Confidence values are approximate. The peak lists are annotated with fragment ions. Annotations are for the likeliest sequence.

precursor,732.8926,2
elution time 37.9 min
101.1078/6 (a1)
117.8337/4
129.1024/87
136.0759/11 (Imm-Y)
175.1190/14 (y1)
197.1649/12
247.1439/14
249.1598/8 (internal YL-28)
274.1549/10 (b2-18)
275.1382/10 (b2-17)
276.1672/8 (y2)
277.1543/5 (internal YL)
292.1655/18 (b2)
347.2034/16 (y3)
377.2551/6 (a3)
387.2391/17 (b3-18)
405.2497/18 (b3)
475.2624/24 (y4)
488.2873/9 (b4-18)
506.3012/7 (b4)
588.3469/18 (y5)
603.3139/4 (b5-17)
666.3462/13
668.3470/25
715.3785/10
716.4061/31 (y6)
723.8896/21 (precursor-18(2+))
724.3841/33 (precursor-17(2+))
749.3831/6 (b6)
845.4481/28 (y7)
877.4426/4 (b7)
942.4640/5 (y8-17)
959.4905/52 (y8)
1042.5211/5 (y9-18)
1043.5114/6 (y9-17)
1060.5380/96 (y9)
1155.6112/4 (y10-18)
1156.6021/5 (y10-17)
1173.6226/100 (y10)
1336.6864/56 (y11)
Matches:
1) KYLTNEQIQATR - 99%
PTMs: none; Elemental formula: C63H105N19O21; Precursor mass error: -1.8 ppm; From protein: Uncharacterized protein (PBR_1732, D8DW11); Residues: 264-275; Species: Segatella baroniae

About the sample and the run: Derived from Segatella baroniae B14. Prevotella bryantii B14 was grown anaerobically with or without monensin (ethanol vehicle control) and sampled over 72 h for label-free proteomics. The design compares monensin-treated and control cultures across time points, with triplicate cultures. Protein extraction, SDS-PAGE, in-gel tryptic digest, STAGE tips; nano-LC (C18, 110 min gradient) on Q Exactive HF-X, label-free quantification with MaxQuant. Sample conditions: strain: B14; material: cells; medium: M2-B. Digested with trypsin. Fragment ions were generated by HCD.